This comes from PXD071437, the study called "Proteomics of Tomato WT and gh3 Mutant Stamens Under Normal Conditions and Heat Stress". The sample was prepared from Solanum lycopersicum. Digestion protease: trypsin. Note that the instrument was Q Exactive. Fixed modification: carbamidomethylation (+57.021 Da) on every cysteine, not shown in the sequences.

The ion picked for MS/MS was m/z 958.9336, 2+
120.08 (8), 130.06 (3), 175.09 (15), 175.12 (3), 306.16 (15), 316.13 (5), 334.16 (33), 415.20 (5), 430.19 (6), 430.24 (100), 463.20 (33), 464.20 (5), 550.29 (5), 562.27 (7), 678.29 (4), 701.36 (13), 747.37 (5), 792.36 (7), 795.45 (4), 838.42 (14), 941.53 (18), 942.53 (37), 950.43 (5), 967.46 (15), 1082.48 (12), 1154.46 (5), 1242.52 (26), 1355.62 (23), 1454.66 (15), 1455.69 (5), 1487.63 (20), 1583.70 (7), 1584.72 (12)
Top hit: FWEVICDEHGVDPTGR
Assignment confidence: 99%
Modified residues: only the fixed ones
Elemental formula: C84H121N23O27S
Share of listed intensity explained: 75%
Cleavages seen: 10 of 15
Protein match: Tubulin beta chain (TUB, Q38MV0)
Observed mass: 1915.853 Da
Order not shown by the fragments: F1-W2, G10-D12, P13-G15
Fragment matches:
120.08 8 immonium F
130.06 3 unassigned
175.09 15 unassigned
175.12 3 y1+
306.16 15 a2+
316.13 5 internal WE
334.16 33 b2+
415.20 5 internal WEV
430.19 6 unassigned
430.24 100 y4+
463.20 33 b3+
464.20 5 unassigned
550.29 5 unassigned
562.27 7 b4+
678.29 4 y12++
701.36 13 y7+
747.37 5 unassigned
792.36 7 y14++
795.45 4 unassigned
838.42 14 y8+
941.53 18 unassigned
942.53 37 unassigned
950.43 5 p-NH3++
967.46 15 y9+
1082.48 12 y10+
1154.46 5 unassigned
1242.52 26 y11+
1355.62 23 y12+
1454.66 15 y13+
1455.69 5 unassigned
1487.63 20 b12+
1583.70 7 y14+
1584.72 12 unassigned